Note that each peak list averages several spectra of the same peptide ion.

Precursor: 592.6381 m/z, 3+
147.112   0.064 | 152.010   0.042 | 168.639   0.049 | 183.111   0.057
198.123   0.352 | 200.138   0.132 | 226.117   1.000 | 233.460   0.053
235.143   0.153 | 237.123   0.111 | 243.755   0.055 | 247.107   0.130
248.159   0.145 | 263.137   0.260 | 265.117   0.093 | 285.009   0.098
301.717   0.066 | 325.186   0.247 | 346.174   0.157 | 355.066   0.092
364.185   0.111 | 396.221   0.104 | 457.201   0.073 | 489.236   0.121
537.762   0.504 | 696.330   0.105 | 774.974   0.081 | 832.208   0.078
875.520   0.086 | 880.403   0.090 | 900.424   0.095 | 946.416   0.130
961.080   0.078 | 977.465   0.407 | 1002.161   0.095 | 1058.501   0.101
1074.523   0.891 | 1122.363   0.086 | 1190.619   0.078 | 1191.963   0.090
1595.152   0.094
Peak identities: 147.112 = y1, 198.123 = a2, 226.117 = b2, 235.143 = internal VY-CO, 237.123 = internal YT-CO, 247.107 = internal YT-H2O, 248.159 = y2, 263.137 = internal VY, 265.117 = internal YT, 325.186 = b3, 346.174 = internal VYT-H2O, 364.185 = internal VYT, 489.236 = y8^2+, 537.762 = y9^2+, 696.330 = internal PPSREE, 977.465 = y8, 1074.523 = y9
Ranking: {"PQVYTLPPSREEMTK": 0.99}
Elemental formula: C78H126N20O25S
Explained intensity: 71%
Order not shown by the fragments: P1-Q2, Y4-L6, P8-M13

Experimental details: Fragmented by HCD.